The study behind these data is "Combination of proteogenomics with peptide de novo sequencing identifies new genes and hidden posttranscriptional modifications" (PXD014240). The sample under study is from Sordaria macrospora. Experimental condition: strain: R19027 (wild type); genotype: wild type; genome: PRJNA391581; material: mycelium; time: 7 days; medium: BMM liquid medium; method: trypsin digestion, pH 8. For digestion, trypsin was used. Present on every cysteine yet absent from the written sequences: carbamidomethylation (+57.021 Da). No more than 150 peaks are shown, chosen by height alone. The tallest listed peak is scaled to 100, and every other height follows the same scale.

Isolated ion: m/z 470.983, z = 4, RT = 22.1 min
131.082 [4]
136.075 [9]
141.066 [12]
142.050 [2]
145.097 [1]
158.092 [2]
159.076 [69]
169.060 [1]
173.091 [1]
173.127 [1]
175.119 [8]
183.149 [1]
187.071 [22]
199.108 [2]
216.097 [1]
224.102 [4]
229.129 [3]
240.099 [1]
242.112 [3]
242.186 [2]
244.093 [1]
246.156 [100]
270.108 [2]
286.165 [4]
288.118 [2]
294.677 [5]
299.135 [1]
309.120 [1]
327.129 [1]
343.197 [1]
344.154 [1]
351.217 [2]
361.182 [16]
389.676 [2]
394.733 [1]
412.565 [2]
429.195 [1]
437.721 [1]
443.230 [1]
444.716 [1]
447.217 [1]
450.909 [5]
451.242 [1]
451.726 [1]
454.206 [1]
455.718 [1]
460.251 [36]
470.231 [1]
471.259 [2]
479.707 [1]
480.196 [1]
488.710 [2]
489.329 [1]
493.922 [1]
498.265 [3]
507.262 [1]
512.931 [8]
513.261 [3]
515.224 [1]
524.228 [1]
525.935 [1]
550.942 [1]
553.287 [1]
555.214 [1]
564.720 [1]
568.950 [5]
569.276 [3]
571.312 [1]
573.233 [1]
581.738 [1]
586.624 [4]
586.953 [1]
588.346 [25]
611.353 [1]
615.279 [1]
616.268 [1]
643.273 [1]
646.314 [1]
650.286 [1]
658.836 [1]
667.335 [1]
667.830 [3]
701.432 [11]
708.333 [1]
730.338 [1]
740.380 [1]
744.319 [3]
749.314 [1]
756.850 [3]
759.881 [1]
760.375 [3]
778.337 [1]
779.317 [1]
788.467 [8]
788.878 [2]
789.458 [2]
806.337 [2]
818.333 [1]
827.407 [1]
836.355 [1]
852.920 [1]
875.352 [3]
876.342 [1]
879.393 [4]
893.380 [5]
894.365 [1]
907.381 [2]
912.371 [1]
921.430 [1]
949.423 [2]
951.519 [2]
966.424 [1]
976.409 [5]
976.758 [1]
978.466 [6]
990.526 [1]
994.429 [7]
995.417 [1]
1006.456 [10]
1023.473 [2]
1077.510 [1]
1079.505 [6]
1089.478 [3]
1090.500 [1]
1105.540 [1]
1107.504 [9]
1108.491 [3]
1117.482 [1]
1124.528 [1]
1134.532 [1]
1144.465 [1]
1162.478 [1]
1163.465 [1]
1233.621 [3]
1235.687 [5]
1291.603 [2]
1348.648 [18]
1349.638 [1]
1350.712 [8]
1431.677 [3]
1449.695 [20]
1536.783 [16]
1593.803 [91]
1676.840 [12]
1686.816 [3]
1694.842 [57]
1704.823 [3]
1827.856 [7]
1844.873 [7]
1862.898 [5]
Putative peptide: DATGGEDRQYSLKVDAR [confident, 99%]
Mods: none
Chemical formula: C77H125N25O30
Backbone bonds with an ion: 14 of 16
Protein match: APP protein (app, Q50JB7)
Species: Sordaria macrospora
Residues whose order the peaks leave open: D1-A2, R8-Q9
Ion assignments: 136.075: immonium Y, 145.097: int AT-CO, 158.092: y1-NH3, 159.076: a2, 169.060: b2-H2O, 173.091: int AT, 175.119: y1, 187.071: b2, 216.097: int TGG, 229.129: y2-NH3, 242.186: int LK, 244.093: int GGE, 246.156: y2, 270.108: b3-H2O, 286.165: y5-NH3^2, 288.118: b3, 294.677: y5^2, 327.129: b4-H2O, 343.197: int KVD, 344.154: y3-NH3, 351.217: y6^2, 361.182: y3, 394.733: y7^2, 412.565: y10^3, 450.909: y11^3, 451.242: y11^3 13C, 460.251: y4, 493.922: y12^3, 512.931: y13^3, 513.261: y13^3 13C, 581.738: b11-H2O^2, 588.346: y5, 701.432: y6, 740.380: y12^2, 759.881: y13-H2O^2, 760.375: y13-NH3^2, 788.467: y7, 912.371: b9-H2O, 951.519: y8, 1162.478: b11-H2O, 1163.465: b11-NH3, 1235.687: y10, 1350.712: y11, 1536.783: y13, 1593.803: y14, 1676.840: y15-H2O, 1694.842: y15